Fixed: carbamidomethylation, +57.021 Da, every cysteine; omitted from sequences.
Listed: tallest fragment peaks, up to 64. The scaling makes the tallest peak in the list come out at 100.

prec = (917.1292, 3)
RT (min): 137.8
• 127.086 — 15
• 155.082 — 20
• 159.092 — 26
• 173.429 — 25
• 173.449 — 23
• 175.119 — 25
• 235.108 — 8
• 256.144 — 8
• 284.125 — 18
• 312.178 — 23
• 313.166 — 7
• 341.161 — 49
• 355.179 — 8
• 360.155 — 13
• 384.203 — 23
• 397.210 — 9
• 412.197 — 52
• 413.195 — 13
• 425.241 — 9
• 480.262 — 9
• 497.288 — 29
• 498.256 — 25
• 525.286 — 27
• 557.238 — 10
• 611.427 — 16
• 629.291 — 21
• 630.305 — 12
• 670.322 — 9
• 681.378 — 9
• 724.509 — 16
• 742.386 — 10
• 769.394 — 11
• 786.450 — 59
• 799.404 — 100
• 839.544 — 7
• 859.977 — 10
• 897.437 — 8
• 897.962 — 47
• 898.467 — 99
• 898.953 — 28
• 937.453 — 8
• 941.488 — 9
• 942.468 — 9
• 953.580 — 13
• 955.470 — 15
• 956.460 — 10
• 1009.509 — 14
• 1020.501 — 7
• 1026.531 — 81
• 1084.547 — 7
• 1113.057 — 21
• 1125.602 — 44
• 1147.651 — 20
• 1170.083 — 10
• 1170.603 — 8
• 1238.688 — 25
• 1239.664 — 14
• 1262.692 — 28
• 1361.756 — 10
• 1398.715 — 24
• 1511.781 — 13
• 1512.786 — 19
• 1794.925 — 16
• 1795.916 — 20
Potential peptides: {"GPWALGGASASPGELCLVQVGLMWHR": "99%"}
Precursor error: +1.1 ppm; Share of listed intensity explained: 71%; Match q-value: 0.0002; Protein match: Tudor domain-containing protein 6 (Tdrd6, P61407); Protein positions: 58-83; Order not fixed by the main ion series: G1-P2, G7-A8, S9-A10, P12-E14
Ion assignments:
- 127.086: a2
- 155.082: b2
- 159.092: W immonium
- 175.119: y1
- 284.125: internal PGE
- 312.178: y2
- 313.166: a3
- 341.161: b3
- 355.179: internal PWA
- 384.203: a4
- 397.210: internal PGEL
- 412.197: b4
- 497.288: a5
- 498.256: y3
- 525.286: b5
- 557.238: internal PGELC
- 629.291: y4
- 670.322: internal PGELCL
- 742.386: y5
- 799.404: y6
- 897.962: y15++
- 898.467: y7
- 937.453: b11-H2O
- 941.488: y16++
- 955.470: b11
- 1009.509: y8-NH3
- 1020.501: y18++
- 1026.531: y8
- 1084.547: y20++
- 1113.057: y21++
- 1125.602: y9
- 1238.688: y10
- 1398.715: y11
- 1511.781: y12
- 1512.786: y12 13C
- 1794.925: y15
- 1795.916: y15 13C

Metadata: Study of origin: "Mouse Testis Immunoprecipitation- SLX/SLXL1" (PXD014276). Sample from Mus musculus. The sample: material: testis lysate; treatment: SLX/SLXL1 antibody immunoprecipitation. Protease for the digest: trypsin. Precursor fragmentation: HCD.